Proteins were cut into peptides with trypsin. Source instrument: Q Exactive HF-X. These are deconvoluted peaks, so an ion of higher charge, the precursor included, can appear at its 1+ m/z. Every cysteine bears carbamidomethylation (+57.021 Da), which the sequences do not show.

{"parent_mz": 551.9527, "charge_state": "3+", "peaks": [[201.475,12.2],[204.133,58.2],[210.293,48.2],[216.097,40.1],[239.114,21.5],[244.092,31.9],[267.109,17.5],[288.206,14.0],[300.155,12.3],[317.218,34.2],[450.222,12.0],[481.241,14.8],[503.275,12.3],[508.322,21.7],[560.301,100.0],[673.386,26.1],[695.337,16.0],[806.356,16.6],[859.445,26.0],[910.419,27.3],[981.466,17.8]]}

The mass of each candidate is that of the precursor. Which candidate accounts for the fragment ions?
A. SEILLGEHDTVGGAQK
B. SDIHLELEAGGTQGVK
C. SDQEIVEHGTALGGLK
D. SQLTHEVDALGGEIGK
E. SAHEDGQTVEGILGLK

Final answer: D, SQLTHEVDALGGEIGK. Looking at matched b and y ions, we get 0 for A, 1 for B, 1 for C, 9 for D and 1 for E.

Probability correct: 0.99
Annotated peaks: 204.133 -> y2; 216.097 -> b2; 239.114 -> TH internal; 244.092 -> GGE internal; 267.109 -> HE internal; 300.155 -> DAL internal; 317.218 -> y3; 481.241 -> LTHE internal; 503.275 -> y5; 560.301 -> y6; 673.386 -> y7; 859.445 -> y9; 910.419 -> b8; 981.466 -> b9